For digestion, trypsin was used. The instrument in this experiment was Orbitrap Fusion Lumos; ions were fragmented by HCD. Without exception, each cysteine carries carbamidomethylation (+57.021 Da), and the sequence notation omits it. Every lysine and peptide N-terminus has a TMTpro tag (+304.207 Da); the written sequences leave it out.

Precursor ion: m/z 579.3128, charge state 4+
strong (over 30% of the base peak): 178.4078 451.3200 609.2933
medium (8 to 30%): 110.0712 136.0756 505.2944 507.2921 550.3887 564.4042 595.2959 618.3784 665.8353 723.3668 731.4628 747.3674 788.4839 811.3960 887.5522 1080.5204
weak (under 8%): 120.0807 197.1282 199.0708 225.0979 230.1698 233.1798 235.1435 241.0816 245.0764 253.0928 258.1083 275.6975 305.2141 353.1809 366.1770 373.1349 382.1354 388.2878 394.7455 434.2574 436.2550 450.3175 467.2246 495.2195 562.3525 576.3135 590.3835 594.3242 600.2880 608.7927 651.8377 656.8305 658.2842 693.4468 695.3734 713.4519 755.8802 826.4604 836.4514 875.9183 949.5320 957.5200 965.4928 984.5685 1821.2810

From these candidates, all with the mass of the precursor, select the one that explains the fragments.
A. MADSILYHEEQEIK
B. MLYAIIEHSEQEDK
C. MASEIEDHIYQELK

Answer: C
Matched b and y ions by option: 8 for A, 2 for B and 16 for C.

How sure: 99%
Annotation:
mz,ion
451.3200,y1
609.2933,b8++
1080.5204,b7
723.3668,b4
564.4042,y2
136.0756,Y immonium
665.8353,b9++
747.3674,b10++
110.0712,H immonium
811.3960,b11++
507.2921,b2
436.2550,b1
576.3135,b3-H2O
594.3242,b3
693.4468,y3
305.2141,cleaved tag
875.9183,b12++
382.1354,internal-EDH
495.2195,internal-IEDH
836.4514,b5
965.4928,b6
245.0764,internal-ED
253.0928,internal-DH
366.1770,internal-DHI
984.5685,y5
258.1083,internal-QE
656.8305,b9-H2O++
225.0979,internal-DH-CO
600.2880,b8-H2O++
695.3734,a4